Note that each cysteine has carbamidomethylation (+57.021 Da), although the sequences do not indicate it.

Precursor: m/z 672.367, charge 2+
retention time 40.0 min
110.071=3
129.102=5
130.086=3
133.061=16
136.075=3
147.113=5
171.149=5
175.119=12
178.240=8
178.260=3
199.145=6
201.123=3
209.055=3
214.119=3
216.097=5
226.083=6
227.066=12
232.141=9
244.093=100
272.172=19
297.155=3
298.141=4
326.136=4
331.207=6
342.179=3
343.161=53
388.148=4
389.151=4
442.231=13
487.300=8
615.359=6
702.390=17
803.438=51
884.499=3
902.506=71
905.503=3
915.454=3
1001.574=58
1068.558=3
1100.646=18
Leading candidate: DQVVVTSQGVVGR
Est. probability: 99%
Alternative assignments: none close
Modifications: none | Chemical formula: C56H98N18O20 | Theoretical neutral mass: 1342.7205 Da | Share of listed intensity explained: 82% | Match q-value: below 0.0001 | Order taken from the database: D1-Q2, G9-V10
Assignments:
175.119: y1
232.141: y2
331.207: y3
487.300: y5
615.359: y6
702.390: y7
803.438: y8
902.506: y9
1001.574: y10
1100.646: y11
244.093: b2
343.161: b3
442.231: b4
884.499: y9-H2O
226.083: b2-H2O
227.066: b2-NH3
326.136: b3-NH3
216.097: a2
171.149: int VV-CO
199.145: int VV
201.123: int VT

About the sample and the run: Sample: Moorella thermoacetica ATCC 39073. Sample conditions: strain: ATCC 39073. The enzyme used for digestion was trypsin. Which instrument and fragmentation? Orbitrap Fusion Lumos and HCD.